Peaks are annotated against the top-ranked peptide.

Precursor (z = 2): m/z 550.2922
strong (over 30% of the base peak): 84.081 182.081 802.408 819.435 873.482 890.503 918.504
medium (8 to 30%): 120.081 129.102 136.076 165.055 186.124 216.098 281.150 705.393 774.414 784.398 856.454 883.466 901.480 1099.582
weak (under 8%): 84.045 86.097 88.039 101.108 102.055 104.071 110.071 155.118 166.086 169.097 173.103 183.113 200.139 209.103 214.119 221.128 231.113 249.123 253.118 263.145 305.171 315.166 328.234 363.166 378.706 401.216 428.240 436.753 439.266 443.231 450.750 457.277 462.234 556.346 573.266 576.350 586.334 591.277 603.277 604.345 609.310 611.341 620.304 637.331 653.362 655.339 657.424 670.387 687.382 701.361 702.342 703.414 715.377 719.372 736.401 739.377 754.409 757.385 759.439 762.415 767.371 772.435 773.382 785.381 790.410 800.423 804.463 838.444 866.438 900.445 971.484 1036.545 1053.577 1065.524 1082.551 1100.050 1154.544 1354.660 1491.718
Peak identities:
- y1 +Y, 182.081
- y2 +V, 281.150
- y7, 900.445
- y8 +A, 971.484
- b2 +KA, 200.139
- b3 +K, 328.234
- b4 +E, 457.277
- b5 +F, 604.345
- b6 +T, 705.393
- b7 +N, 819.435
- b8 +V, 918.504
- b2-NH3, 183.113
- b4-H2O, 439.266
- b5-H2O, 586.334
- b6-H2O, 687.382
- b7-NH3, 802.408
- b7-H2O^2, 401.216
- b8-NH3, 901.480
- b8-H2O^2, 450.750
- a1, 101.108
- a5, 576.350
- a8, 890.503
- p, 1099.582
- internal TNV, 315.166
- internal FTN, 363.166
- internal FTNV, 462.234
- Imm-E-H2O, 84.045
- Imm-K-NH3, 84.081
- Imm-E, 102.055
- Imm-F, 120.081
- Imm-Y, 136.076
Best hit: KAKEFTNVY (confidence 0.99)
Elemental formula: C51H78N12O15 | Calculated monoisotopic mass: 1098.5710 Da | Error: -1.0 ppm | Cleavages seen: 8 of 8 | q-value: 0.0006 | From protein: Polyadenylate-binding protein 4 (PABPC4, Q13310) | Protein positions: 186-194 | Taxon: Homo sapiens | Measured neutral mass: 1098.570 Da | Stretches of unproven order: none

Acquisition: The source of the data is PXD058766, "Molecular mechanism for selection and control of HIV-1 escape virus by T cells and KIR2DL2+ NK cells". Species listed for the study: Homo sapiens and Human immunodeficiency virus 1. Experimental condition: strain: CD4.221-C*12:02; material: B lymphoblastoid cells; treatment: HIV-1 NL4-3 PolV472A infection; genotype: virus Pol V472A mutant; time: 3 days post infection; extract: HLA class I peptides (W6/32 immunoprecipitation); fraction: odd fraction pool. Digestion enzyme: none used. Note that the instrument was Q Exactive HF.